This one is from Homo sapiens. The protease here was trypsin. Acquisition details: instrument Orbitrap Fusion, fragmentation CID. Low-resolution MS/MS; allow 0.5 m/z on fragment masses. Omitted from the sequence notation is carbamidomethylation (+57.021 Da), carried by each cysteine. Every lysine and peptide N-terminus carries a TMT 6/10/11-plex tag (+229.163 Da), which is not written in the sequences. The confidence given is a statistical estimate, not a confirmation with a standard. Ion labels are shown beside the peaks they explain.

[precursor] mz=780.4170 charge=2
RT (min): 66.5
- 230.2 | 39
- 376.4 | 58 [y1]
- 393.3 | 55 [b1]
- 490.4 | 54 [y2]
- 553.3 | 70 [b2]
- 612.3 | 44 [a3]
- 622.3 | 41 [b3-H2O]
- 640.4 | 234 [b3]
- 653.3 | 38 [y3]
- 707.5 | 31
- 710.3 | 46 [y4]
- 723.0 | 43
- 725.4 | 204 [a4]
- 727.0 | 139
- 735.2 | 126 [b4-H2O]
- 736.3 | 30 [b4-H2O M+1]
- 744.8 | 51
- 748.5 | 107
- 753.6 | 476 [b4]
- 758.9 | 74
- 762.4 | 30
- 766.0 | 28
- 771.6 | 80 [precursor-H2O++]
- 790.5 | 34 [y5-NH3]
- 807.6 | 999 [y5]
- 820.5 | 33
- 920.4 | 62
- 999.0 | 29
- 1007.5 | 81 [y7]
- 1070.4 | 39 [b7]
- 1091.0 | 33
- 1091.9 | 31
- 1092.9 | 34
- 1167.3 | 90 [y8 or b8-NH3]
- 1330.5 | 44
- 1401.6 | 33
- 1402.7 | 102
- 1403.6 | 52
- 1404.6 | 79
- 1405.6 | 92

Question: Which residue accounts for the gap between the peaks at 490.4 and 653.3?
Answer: The residue matching the gap of 162.9 is tyrosine (Y), residue mass 163.1.

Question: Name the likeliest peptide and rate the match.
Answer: YCSIPGYNK [99%]

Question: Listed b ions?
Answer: b1, b2, b3, b4 and b7.

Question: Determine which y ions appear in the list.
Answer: y1, y2, y3, y4, y5 and y7.

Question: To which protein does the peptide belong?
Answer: A disintegrin and metalloproteinase with thrombospondin motifs 2 (ADAMTS2, O95450), residues 1079 to 1087; number of other genes with the same peptide: 1.

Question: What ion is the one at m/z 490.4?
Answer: m/z 490.4 represents y2, namely the last 2 residues (NK), charge 1+.